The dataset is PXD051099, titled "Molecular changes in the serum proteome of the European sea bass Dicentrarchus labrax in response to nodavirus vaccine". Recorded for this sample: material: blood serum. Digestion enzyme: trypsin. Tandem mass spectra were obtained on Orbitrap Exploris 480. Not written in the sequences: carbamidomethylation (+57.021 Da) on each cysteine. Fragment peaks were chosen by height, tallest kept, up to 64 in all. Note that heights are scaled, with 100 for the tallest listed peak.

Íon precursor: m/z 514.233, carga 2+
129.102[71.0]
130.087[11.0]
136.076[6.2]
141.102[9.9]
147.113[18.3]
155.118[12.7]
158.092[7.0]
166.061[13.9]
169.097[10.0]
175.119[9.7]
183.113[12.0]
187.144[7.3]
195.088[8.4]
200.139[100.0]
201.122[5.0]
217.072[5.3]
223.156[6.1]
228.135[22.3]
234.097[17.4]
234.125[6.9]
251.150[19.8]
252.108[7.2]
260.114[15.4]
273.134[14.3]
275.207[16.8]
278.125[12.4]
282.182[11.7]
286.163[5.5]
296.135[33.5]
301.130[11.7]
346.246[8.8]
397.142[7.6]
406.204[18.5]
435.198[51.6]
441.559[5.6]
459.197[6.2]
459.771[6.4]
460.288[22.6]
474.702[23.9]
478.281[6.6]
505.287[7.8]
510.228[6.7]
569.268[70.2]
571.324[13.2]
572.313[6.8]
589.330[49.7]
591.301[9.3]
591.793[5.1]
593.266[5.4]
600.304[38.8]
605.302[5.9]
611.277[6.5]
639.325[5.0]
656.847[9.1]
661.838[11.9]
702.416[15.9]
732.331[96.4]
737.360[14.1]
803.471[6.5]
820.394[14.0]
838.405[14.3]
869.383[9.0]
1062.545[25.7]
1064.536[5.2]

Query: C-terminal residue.
Arginine, i.e. R.

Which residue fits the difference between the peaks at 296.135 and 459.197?
The step is 163.062; tyrosine (Y) has residue mass 163.063 and matches it.

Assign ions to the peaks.
y1 +R 175.119
y4 +SSG 406.204
y5 +Y 569.268
y6 +Y 732.331
y7 +H 869.383
y7²⁺ 435.198
b3 +GTH 296.135
b4 +Y 459.197
y1-NH3 158.092
b3-H2O 278.125
Y immonium 136.076

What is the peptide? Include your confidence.
GTHYYSSGR
Confidence: 99%
Alternatives: none found

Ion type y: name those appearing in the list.
y1, y4, y5, y6 and y7.

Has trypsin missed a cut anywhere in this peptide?
No missed sites.